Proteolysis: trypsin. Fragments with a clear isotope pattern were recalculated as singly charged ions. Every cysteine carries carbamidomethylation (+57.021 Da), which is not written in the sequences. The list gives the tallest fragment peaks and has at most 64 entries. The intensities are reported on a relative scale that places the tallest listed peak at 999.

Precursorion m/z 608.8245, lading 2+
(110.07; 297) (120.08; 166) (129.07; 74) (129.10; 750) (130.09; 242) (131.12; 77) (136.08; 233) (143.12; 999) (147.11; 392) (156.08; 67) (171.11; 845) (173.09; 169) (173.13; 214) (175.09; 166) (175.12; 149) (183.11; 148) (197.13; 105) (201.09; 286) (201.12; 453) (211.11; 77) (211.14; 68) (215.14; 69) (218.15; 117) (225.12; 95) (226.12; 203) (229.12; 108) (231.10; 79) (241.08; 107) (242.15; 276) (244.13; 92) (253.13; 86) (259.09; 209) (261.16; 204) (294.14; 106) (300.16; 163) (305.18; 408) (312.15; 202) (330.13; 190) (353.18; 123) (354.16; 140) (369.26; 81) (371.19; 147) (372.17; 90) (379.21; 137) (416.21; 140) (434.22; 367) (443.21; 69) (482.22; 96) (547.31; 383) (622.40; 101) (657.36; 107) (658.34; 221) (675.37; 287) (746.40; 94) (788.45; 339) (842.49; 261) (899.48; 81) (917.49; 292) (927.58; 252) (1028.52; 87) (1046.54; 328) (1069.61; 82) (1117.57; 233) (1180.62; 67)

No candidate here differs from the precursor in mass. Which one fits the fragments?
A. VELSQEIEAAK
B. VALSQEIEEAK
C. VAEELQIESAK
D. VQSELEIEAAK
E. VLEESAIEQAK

Answer: C
Per candidate, the matched b and y ions number 4 for A, 5 for B, 12 for C, 3 for D and 4 for E.

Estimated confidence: 0.99
Peaks accounted for:
129.10  y1-H2O
130.09  y1-NH3
143.12  a2
147.11  y1
171.11  b2
173.09  internal AE-CO
201.09  internal AE
201.12  y2-NH3
218.15  y2
231.10  internal EE-CO
241.08  internal EE-H2O
242.15  internal LQ
259.09  internal EE
300.16  b3
305.18  y3
330.13  internal AEE
353.18  internal ELQ-H2O
371.19  internal ELQ
416.21  y4-H2O
434.22  y4
443.21  internal AEEL
547.31  y5
657.36  y6-H2O
658.34  y6-NH3
675.37  y6
788.45  y7
899.48  y8-H2O
917.49  y8
1028.52  y9-H2O
1046.54  y9
1117.57  y10